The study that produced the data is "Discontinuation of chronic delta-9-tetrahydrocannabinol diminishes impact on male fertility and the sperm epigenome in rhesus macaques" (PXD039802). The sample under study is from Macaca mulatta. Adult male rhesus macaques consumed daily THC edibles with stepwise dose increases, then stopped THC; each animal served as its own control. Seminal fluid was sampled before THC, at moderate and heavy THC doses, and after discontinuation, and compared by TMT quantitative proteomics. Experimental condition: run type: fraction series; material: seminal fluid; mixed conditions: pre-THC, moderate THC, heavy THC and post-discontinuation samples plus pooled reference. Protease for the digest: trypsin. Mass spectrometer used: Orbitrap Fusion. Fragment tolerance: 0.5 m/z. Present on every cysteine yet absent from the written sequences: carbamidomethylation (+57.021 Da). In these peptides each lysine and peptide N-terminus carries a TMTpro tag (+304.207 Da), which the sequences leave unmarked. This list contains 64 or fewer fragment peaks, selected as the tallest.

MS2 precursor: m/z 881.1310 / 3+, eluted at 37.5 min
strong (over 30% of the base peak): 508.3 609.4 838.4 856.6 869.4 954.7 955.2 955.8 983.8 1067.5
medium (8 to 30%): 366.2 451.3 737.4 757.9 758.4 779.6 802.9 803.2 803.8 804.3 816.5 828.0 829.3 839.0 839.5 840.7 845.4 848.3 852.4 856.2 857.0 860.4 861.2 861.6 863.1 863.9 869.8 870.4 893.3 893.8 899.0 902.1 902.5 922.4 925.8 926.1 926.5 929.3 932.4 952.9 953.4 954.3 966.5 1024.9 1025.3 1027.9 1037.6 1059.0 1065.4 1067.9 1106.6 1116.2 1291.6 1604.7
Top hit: AAQQAASSSGQGQQAQTQTGK
Confidence in the match: very strong
Close rivals: none
PTMs: only the fixed ones
Precursor mass error: -0.0 ppm
Share of listed intensity explained: 32%
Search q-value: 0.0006
Order not shown by the fragments: A1-A6, G10-Q11, G12-Q14
Fragment matches: 451.3 (y1) | 508.3 (y2) | 609.4 (y3) | 737.4 (y4) | 802.9 (b14 2+ or y13-H2O 2+) | 829.3 (b15-H2O 2+) | 838.4 (y5 or b15 2+) | 845.4 (b6) | 899.0 (y15 2+) | 902.5 (b16 2+) | 932.4 (b7) | 952.9 (b17 2+) | 966.5 (y6) | 1037.6 (y7) | 1067.5 (b19 2+) | 1106.6 (b9) | 1291.6 (b11) | 1604.7 (b14)